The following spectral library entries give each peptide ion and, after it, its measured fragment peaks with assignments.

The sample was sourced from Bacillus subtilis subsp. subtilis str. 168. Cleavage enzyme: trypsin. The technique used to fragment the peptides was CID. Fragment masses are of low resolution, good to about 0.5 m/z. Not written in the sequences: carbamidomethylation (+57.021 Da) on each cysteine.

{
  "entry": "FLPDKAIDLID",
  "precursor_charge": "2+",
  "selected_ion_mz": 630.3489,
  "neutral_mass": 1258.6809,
  "data": [[233.10,107,"a2"],[247.15,38,"y2"],[261.11,144,"b2"],[302.12,401],[303.12,137],[415.18,95],[419.79,42],[433.77,109],[498.33,54],[499.45,49],[500.32,999,"y9 2+"],[507.24,281,"b9 2+"],[516.41,65],[549.79,119],[554.67,44],[563.79,392,"b10 2+"],[564.52,61],[588.53,42,"y5"],[611.37,117],[612.42,105],[617.78,50],[620.62,156],[621.46,61],[671.54,35],[703.48,36],[730.58,42],[738.40,37],[753.53,42],[773.66,36],[785.51,159,"b7"],[802.37,44],[814.75,70],[837.74,45],[842.82,40],[866.60,92],[900.62,76,"b8"],[999.59,680,"y9"],[1000.69,51,"y9 13C"],[1013.70,459,"b9"],[1014.62,38,"b9 13C"]]
}
Confidence: high, 99%